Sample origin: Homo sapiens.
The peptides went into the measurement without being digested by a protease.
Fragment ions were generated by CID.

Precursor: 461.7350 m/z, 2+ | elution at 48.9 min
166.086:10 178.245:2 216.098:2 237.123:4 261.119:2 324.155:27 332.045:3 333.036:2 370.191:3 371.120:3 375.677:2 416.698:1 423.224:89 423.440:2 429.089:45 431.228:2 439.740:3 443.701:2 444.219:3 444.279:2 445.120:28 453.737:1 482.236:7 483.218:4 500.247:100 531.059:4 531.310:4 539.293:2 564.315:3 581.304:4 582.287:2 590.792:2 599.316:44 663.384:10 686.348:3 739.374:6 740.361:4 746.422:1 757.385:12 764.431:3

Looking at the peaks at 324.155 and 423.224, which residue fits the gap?
Observed difference: 99.069. Matching residue: valine (V). Residue mass: 99.068.

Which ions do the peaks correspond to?
y1 +F = 166.086 | y2 +A = 237.123 | y3 +S = 324.155 | y4 +V = 423.224 | b2 +NT = 216.098 | b5 +QGV = 500.247 | b6 +V = 599.316 | b7 +S = 686.348 | b8 +A = 757.385 | b5-H2O = 482.236 | b5-NH3 = 483.218 | b6-H2O = 581.304 | b6-NH3 = 582.287 | b8-H2O = 739.374 | b8-NH3 = 740.361

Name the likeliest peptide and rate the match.
1. NTQGVVSAF, probability 0.99

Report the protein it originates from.
ATP synthase peripheral stalk subunit OSCP, mitochondrial (ATP5PO, P48047), residues 120 to 128.

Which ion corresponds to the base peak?
The peak at m/z 500.247 is assigned to b5, which represents the first 5 residues (NTQGV), charge 1+.